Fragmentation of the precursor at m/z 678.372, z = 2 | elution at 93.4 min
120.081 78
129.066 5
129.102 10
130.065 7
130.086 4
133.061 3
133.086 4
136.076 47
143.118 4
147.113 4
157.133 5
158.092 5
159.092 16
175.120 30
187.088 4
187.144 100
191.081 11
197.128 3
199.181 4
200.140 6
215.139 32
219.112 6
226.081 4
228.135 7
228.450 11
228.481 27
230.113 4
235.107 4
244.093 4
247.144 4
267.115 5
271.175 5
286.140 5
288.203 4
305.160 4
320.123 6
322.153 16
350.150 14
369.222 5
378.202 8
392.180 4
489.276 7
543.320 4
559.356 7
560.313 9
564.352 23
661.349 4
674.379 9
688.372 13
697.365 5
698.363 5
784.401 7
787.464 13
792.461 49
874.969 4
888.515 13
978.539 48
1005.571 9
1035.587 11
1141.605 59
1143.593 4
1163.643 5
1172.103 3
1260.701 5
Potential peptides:
1. TIYWIDYIIR - 0.99
PTMs: none; Molecular formula: C67H98N14O16; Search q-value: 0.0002; Protein match: 2-hydroxyacylsphingosine 1-beta-galactosyltransferase (UGT8, Q16880); Location: 444-453; Protein's organism: Homo sapiens
Interpreted peaks:
immonium Y: 136.076
y1-17: 158.092
immonium W: 159.092
y1: 175.120
a2: 187.144
b2-18: 197.128
b2: 215.139
y2-17: 271.175
y2: 288.203
int(YW-28): 322.153
int(YW): 350.150
b3: 378.202
int(IDY): 392.180
y4: 564.352
y6: 792.461
y7: 978.539
y8: 1141.605
Further peaks fit a co-eluting peptide: DGFFTLDSALLR (2+, m/z 677.85): b3 320.123, y5 559.356, y6 674.379, y7 787.464, y8 888.515, y9 1035.587

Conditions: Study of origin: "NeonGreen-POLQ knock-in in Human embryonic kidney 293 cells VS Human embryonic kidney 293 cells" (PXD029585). Source species: Homo sapiens. Recorded for this sample: strain: HEK-293T; material: nuclear extract; extract: mNeonGreen-Trap immunoprecipitation. Digested with trypsin. Fragmentation was carried out by HCD, with Orbitrap Exploris 480 as the instrument.